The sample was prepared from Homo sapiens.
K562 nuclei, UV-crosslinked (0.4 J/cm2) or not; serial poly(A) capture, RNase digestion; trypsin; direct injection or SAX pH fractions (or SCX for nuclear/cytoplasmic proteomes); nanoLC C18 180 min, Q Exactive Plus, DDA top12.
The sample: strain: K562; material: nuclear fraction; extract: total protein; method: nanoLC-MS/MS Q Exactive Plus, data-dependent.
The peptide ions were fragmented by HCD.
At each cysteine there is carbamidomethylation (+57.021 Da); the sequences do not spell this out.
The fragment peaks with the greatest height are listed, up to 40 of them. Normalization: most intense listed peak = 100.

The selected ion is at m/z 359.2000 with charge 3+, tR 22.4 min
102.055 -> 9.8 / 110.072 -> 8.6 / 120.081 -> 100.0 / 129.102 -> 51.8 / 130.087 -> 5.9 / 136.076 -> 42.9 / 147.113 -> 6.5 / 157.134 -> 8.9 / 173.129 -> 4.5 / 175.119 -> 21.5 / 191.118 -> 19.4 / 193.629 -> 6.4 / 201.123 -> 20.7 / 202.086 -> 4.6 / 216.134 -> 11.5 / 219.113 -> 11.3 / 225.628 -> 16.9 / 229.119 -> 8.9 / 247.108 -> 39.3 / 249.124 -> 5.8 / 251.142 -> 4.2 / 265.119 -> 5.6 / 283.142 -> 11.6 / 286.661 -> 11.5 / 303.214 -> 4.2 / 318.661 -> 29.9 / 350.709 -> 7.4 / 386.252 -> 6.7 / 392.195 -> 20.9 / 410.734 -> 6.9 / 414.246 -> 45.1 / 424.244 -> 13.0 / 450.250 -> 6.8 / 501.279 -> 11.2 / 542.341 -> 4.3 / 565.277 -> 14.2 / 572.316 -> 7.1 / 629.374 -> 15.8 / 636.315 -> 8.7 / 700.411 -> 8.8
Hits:
- VEFASKPAAR: almost certain
PTMs: none | Molecular formula: C48H78N14O14 | Calculated mass: 1074.5822 Da | Matched intensity: 39% | Organism: Homo sapiens
Explained peaks:
mz,ion
120.081,Imm-F
414.246,y4
175.119,y1
201.123,a2
629.374,y6
424.244,y8²⁺
102.055,Imm-E
229.119,b2
700.411,y7
350.709,y7²⁺
542.341,y5